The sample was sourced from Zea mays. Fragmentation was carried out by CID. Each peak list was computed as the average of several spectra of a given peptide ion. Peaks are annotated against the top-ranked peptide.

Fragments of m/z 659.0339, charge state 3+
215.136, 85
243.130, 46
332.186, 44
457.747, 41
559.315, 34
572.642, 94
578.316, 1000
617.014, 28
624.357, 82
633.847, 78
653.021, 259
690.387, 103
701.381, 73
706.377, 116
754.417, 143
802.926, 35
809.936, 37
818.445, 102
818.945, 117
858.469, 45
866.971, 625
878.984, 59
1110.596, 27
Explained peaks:
332.186 → y4
559.315 → y6
706.377 → y7
1110.596 → y11
633.847 → y12++
690.387 → y13++
754.417 → y14++
818.445 → y15++
866.971 → y16++
578.316 → y16+++
243.130 → b2
809.936 → y15-NH3++
215.136 → a2
653.021 → precursor-H2O+++
818.945 → y15++ isotope
Possible sequences:
- ELPQQLRPGHIFNIGAGK: 99%
PTMs: none | Molecular formula: C89H143N27O24 | Share of listed intensity explained: 86% | Order not shown by the fragments: E1-L2, P8-I11, N13-I14, G15-K18